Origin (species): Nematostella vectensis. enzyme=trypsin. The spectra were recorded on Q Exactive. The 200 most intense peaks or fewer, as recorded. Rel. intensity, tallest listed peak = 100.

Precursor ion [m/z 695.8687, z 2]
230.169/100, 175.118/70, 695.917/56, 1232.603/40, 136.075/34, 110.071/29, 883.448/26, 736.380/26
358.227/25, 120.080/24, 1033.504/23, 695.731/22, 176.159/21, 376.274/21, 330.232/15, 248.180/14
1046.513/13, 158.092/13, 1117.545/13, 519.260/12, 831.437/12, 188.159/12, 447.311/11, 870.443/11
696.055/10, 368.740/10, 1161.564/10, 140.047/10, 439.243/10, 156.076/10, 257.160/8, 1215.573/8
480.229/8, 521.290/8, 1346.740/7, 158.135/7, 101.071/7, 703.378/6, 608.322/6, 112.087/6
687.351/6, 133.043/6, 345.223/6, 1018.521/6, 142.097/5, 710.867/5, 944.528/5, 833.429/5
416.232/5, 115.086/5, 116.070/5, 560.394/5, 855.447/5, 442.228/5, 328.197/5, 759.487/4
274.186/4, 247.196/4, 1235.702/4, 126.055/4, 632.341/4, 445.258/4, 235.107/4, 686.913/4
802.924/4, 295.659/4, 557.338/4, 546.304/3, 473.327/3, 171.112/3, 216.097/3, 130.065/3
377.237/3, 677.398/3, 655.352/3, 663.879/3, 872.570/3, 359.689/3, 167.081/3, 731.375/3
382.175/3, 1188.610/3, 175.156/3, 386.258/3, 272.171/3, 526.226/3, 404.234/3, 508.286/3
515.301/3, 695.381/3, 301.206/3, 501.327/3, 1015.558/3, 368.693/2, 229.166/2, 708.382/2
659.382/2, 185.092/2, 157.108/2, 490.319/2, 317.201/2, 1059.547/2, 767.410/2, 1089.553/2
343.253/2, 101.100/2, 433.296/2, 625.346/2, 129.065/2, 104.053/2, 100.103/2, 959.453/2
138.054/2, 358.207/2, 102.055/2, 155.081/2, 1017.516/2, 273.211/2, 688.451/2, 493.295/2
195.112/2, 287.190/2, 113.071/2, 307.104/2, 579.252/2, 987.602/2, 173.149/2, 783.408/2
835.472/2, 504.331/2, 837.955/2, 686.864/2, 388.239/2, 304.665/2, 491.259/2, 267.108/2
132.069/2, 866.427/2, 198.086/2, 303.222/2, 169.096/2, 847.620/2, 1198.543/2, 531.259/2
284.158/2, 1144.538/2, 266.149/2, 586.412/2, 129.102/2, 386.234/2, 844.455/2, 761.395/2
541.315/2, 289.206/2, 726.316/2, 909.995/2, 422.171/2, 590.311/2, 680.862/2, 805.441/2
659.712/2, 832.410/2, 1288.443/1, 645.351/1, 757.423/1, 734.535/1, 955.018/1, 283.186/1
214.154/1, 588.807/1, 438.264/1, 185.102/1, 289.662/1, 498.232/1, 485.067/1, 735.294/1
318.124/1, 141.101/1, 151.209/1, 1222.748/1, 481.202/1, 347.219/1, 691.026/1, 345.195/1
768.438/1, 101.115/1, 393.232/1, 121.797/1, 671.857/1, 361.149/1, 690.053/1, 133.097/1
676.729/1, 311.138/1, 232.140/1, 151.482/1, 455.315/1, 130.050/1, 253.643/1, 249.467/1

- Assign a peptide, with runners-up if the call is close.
  (+229.16)-QYSQFYAVR
Certainty: near certain
Other candidates: none found

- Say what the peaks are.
  175.118: y1, 274.186: y2, 345.223: y3, 508.286: y4, 655.352: y5, 783.408: y6, 870.443: y7, 1033.504: y8, 358.227: b1, 521.290: b2, 608.322: b3, 736.380: b4, 883.448: b5, 1046.513: b6, 1117.545: b7, 157.108: y1-H2O, 158.092: y1-NH3, 257.160: y2-NH3, 328.197: y3-NH3, 491.259: y4-NH3, 590.311: b3-H2O, 866.427: b5-NH3, 330.232: a1, 493.295: a2, 708.382: a4, 855.447: a5, 1018.521: a6, 1089.553: a7, 686.864: precursor-H2O++, 687.351: precursor-NH3++, 382.175: internal FYA, 526.226: internal YSQF, 101.071: imm Q, 112.087: imm R-NH3, 120.080: imm F, 136.075: imm Y, 230.169: cleaved tag

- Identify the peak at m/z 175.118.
  Assignment for m/z 175.118: y1, i.e. the last residue (R), charge 1+.

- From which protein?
  DNA polymerase delta subunit 2 (NEMVEDRAFT_v1g244660, A7SEA6), residues 60 to 68.

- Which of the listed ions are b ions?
  b1, b2, b3, b4, b5, b6 and b7.